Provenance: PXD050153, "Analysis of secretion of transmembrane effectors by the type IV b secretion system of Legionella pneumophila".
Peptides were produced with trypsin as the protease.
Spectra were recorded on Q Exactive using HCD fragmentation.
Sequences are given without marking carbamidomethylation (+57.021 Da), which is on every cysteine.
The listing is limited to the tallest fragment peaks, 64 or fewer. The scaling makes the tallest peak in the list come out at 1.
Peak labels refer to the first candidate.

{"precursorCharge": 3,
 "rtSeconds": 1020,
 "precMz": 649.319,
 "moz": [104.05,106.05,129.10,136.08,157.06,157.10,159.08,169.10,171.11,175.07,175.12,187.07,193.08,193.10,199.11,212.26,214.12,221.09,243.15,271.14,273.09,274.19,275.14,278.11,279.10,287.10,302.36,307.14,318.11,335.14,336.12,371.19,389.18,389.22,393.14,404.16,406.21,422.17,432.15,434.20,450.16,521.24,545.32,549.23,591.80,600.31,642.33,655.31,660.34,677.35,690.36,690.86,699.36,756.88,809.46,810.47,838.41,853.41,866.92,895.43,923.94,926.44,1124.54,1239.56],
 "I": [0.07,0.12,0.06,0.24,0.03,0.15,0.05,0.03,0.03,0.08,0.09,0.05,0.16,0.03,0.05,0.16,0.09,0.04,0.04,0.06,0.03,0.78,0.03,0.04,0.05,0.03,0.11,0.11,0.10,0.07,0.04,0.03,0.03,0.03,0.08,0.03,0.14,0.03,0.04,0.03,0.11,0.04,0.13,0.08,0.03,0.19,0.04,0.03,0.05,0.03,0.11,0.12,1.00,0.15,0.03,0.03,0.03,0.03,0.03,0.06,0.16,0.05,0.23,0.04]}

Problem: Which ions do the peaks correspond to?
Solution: 175.12 [y1 +R]; 274.19 [y2 +V]; 389.22 [y3 +D]; 545.32 [y4 +R]; 660.34 [y5 +D]; 600.31 [y10 2+]; 699.36 [y12 2+ +PT]; 756.88 [y13 2+ +D]; 838.41 [y14 2+ +Y]; 866.92 [y15 2+ +G]; 895.43 [y16 2+ +G]; 923.94 [y17 2+ +G]; 157.10 [b2 +VG]; 214.12 [b3 +G]; 271.14 [b4 +G]; 434.20 [b5 +Y]; 549.23 [b6 +D]; 642.33 [y5-H2O]; 591.80 [y10-NH3 2+]; 690.36 [y12-H2O 2+]; 129.10 [a2]; 243.15 [a4]; 406.21 [a5]; 521.24 [a6]; 171.11 [internal PT-CO]; 193.10 [internal GY-CO]; 199.11 [internal PT]; 221.09 [internal GY]; 278.11 [internal GGY]; 279.10 [internal YD]; 335.14 [internal GGGY]; 336.12 [internal GYD]; 393.14 [internal GGYD]; 655.31 [internal PTNNID]; 136.08 [imm(Y)]; 690.86 [y12-H2O 2+ iso1]

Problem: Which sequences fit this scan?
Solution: VGGGYDPTPTNNIDRDVR
Assignment confidence: secure

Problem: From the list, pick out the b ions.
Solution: b2, b3, b4, b5 and b6.

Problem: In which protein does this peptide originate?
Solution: Transporter (JBJ86_07890, A0A128XDU8), residues 395 to 412; number of other genes with the same peptide: 1.